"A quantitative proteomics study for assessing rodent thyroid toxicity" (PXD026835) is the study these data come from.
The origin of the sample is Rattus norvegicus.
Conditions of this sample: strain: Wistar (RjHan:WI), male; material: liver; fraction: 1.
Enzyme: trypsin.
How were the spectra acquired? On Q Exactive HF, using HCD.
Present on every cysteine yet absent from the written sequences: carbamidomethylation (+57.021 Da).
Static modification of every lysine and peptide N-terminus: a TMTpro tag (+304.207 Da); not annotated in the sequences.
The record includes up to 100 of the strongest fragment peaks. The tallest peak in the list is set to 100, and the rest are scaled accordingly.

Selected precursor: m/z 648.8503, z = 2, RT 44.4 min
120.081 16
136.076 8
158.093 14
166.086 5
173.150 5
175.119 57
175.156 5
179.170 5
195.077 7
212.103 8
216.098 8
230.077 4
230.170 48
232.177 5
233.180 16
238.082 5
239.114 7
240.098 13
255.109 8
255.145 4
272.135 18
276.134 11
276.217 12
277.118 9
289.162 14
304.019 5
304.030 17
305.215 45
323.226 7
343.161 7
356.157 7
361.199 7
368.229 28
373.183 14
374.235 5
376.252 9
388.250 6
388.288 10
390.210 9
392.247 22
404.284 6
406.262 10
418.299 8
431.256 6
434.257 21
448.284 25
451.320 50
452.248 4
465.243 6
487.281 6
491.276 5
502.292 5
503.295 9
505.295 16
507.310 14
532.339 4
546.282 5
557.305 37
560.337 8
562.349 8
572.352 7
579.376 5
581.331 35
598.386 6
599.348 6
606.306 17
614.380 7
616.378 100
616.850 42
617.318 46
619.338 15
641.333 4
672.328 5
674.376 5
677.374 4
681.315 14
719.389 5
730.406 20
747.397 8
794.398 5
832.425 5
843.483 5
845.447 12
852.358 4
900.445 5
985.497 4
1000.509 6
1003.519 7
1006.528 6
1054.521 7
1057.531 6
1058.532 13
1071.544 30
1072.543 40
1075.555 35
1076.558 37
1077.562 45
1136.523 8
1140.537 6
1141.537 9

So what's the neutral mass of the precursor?
1295.686 Da, obtained as 2 × (m/z − 1.00728).

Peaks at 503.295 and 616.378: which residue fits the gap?
Difference 113.083, in line with leucine or isoleucine (L/I) (residue mass 113.084).

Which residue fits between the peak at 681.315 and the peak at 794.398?
Subtraction gives 113.083, which matches the residue mass of leucine or isoleucine (L/I) (113.084).

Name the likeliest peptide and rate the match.
- M[Oxidation]NDLLTNR (confidence 99%)

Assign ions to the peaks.
158.09 = y1-NH3+, 175.12 = y1+, 272.14 = y2-NH3+, 289.16 = y2+, 305.22 = cleaved tag, 373.18 = y3-NH3+, 390.21 = y3+, 452.25 = b1+, 502.29 = b2-CH4SO+, 503.30 = y4+, 599.35 = y5-NH3+, 616.38 = y5+, 616.85 = precursor-CH4SO++, 617.32 = b3-CH4SO+, 681.32 = b3+, 730.41 = b4-CH4SO+, 794.40 = b4+, 845.45 = y7+

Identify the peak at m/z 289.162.
At m/z 289.162 the ion is y2+, which denotes the last 2 residues (NR), charge 1+.

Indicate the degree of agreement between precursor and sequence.
The error is +2.5 ppm, given a calculated m/z of 648.8487.

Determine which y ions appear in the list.
y1, y2, y3, y4, y5 and y7.

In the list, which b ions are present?
b1, b3 and b4.